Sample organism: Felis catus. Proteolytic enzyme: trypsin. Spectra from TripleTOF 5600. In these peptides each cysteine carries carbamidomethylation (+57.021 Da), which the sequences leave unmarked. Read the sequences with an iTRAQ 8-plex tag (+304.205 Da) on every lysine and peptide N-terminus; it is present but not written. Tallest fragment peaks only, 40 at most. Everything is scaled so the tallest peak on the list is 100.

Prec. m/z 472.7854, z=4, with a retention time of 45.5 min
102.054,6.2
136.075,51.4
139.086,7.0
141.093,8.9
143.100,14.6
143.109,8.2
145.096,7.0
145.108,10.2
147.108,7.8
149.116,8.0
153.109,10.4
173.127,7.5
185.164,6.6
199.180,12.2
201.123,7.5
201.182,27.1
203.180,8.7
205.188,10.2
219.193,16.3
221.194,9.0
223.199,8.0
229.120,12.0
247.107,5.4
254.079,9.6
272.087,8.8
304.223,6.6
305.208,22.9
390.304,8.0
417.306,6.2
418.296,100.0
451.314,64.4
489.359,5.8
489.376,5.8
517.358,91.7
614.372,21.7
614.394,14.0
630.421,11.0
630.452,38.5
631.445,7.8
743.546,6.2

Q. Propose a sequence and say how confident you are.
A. IVLLDSSLEYK
Conf.: 0.99

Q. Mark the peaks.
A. 102.054 -> Imm-E, 136.075 -> Imm-Y, 173.127 -> internal SL-CO, 201.123 -> internal SL, 305.208 -> cleaved tag, 390.304 -> a(1), 418.296 -> b(1), 451.314 -> y(1), 489.376 -> a(2), 517.358 -> b(2), 614.372 -> y(2), 630.452 -> b(3), 743.546 -> b(4)

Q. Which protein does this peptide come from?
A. T-complex protein 1 subunit gamma (CCT3, A0ABI7XF76), residues 238 to 248.